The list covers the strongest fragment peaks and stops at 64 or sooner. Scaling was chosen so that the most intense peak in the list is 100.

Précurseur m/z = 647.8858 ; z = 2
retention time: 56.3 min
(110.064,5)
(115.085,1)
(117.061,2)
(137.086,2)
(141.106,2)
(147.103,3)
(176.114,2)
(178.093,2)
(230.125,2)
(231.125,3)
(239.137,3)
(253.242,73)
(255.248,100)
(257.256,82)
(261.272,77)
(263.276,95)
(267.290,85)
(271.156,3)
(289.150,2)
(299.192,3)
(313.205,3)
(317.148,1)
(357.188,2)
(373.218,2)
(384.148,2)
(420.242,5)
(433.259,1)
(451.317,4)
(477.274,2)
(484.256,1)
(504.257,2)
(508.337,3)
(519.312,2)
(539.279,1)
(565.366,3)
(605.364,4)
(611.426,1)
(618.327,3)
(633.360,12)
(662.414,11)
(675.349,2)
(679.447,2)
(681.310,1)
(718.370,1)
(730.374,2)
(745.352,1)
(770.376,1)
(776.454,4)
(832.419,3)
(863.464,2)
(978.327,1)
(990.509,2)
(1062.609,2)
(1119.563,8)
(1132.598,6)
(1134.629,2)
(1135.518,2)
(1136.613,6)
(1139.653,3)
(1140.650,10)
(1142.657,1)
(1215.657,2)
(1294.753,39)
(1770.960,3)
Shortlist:
1. (+304.21)-DVNPGGK(+304.21) (high, 90%)
PTMs: a TMTpro tag on the N-terminus and a TMTpro tag on K7
Formula: C44[13C]14H97N11[15N]4O17
Precursor error: +2.5 ppm
Backbone bonds with an ion: 6 of 6
Precursor neutral mass: 1293.757 Da
Order not fixed by the main ion series: none
Peak labels:
420.242 → b1
451.317 → y1
508.337 → y2
519.312 → b2
565.366 → y3
605.364 → a3
633.360 → b3
662.414 → y4
776.454 → y5
1294.753 → precursor

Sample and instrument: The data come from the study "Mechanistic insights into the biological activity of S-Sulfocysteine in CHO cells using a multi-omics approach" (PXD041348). The sample originates from Cricetulus griseus. Sample details: run type: fraction series; strain: CHO-K1 GS; material: cells; extract: tryptic peptides, high pH reversed-phase fraction; fraction: fraction 2. The proteins were cleaved with trypsin. The instrument was timsTOF Pro.